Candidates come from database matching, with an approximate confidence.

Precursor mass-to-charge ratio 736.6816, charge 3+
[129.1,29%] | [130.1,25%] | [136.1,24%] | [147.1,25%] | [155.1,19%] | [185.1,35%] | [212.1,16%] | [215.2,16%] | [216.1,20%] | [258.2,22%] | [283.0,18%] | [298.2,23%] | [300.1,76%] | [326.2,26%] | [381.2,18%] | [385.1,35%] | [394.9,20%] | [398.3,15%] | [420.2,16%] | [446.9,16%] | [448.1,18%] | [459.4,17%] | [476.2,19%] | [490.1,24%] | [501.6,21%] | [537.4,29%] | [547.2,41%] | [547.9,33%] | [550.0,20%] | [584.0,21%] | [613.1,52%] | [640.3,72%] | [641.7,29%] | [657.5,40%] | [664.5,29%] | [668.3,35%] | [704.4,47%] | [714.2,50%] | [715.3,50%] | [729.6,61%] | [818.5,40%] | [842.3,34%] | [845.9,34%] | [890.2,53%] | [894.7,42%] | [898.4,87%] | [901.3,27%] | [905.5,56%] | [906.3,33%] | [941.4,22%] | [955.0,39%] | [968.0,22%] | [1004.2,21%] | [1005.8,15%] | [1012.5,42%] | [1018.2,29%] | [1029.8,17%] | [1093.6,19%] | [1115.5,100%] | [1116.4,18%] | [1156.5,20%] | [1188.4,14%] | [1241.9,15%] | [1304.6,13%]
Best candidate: SPDLSSSPAHNPLSGNAQGSER, probability 99%
Modified residues: none
Formula: C89H142N30O36
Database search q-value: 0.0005
Protein's organism: Mus musculus
Order not fixed by the main ion series: S1-P2, S5-A9, P12-L13, N16-Q18, G19-R22
Fragment matches: y4 448.1, y7++ 381.2, y8 818.5, y9 905.5, y11 1115.5, y18++ 898.4, y19++ 955.0, y20++ 1012.5, b2 185.1, b3 300.1, b9 842.3, b10++ 490.1, b11 1093.6, b11++ 547.2, y9 isotope 906.3, y11 isotope 1116.4

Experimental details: The specimen is from Mus musculus. Sample details: strain: Swiss; material: brain synaptic membrane fraction; time: postnatal day 15; extract: co-immunoprecipitation, on-bead tryptic digest. Cleavage enzyme: trypsin. Acquisition: HCD on Orbitrap Fusion. The fragment scans are low resolution (about ±0.5 m/z).